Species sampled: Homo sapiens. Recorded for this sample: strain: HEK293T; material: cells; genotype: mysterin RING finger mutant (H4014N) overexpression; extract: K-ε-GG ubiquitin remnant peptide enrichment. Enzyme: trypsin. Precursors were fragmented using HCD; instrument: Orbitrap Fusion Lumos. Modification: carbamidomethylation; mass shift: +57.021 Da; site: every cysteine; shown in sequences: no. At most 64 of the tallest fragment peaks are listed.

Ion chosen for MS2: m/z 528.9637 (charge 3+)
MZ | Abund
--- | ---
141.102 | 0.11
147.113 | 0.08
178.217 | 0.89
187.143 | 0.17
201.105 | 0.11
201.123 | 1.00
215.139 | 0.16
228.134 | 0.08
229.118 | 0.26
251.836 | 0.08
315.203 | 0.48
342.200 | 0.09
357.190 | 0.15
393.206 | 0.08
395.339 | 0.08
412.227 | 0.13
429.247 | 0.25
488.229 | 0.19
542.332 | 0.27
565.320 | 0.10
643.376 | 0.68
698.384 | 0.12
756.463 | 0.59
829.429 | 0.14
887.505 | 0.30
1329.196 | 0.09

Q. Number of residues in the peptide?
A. It contains 13 residues.

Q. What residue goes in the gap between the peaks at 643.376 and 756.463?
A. The gap comes to 113.087. The residue that fits is leucine or isoleucine (L/I), residue mass 113.084.

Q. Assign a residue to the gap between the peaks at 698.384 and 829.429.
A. The step is 131.045; methionine (M) has residue mass 131.040 and matches it.

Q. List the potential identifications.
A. DLINK[+114.0429]MLTINPAK (99%)

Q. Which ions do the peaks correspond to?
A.
m/z 147.113: y1
m/z 315.203: y3
m/z 429.247: y4
m/z 542.332: y5
m/z 643.376: y6
m/z 756.463: y7
m/z 887.505: y8
m/z 565.320: y9(2+)
m/z 229.118: b2
m/z 342.200: b3
m/z 698.384: b5
m/z 829.429: b6
m/z 201.123: a2
m/z 187.143: int(LT-CO)
m/z 215.139: int(LT)
m/z 228.134: int(IN)
m/z 357.190: int(NK[+114.0429])
m/z 488.229: int(NK[+114.0429]M)